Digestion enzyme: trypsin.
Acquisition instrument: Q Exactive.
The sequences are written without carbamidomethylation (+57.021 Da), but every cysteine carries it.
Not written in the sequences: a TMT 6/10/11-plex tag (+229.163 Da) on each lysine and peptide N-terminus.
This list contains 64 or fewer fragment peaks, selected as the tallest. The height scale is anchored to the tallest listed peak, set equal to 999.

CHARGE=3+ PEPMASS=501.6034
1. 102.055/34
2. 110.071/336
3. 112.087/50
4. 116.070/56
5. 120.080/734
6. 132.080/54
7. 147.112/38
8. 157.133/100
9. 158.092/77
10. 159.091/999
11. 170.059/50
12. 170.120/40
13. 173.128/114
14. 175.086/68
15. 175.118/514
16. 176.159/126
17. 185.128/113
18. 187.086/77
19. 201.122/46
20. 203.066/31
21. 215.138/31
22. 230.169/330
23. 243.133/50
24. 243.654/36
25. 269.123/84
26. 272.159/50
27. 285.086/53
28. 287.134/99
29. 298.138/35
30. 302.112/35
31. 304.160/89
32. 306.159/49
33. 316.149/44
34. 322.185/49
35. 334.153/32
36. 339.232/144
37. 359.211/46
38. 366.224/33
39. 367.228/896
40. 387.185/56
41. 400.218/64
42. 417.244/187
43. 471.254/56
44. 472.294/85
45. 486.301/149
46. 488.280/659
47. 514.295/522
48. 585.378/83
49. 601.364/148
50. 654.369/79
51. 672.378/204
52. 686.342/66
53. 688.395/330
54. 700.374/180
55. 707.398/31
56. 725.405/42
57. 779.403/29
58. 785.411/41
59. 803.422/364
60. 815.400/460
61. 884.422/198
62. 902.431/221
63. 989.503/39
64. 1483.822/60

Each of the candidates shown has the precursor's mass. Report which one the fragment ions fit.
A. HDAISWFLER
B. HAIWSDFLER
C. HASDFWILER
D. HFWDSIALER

Answer: D
b and y ions matched: 4 for A, 4 for B, 4 for C and 13 for D.

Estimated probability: 99%
Identified fragments: 175.118: y1+, 304.160: y2+, 417.244: y3+, 488.280: y4+, 601.364: y5+, 688.395: y6+, 803.422: y7+, 989.503: y8+, 367.228: b1+, 514.295: b2+, 700.374: b3+, 815.400: b4+, 902.431: b5+, 158.092: y1-NH3+, 287.134: y2-NH3+, 400.218: y3-NH3+, 471.254: y4-NH3+, 785.411: y7-H2O+, 884.422: b5-H2O+, 339.232: a1+, 486.301: a2+, 672.378: a3+, 157.133: internal IA-CO, 173.128: internal SI-CO, 185.128: internal IA, 201.122: internal SI, 203.066: internal DS, 215.138: internal LE-CO, 243.133: internal LE, 272.159: internal SIA, 298.138: internal DSI-H2O, 302.112: internal WD, 306.159: internal FW-CO, 316.149: internal DSI, 334.153: internal FW, 387.185: internal DSIA, 102.055: immonium E, 110.071: immonium H, 112.087: immonium R-NH3, 120.080: immonium F, 159.091: immonium W, 230.169: cleaved tag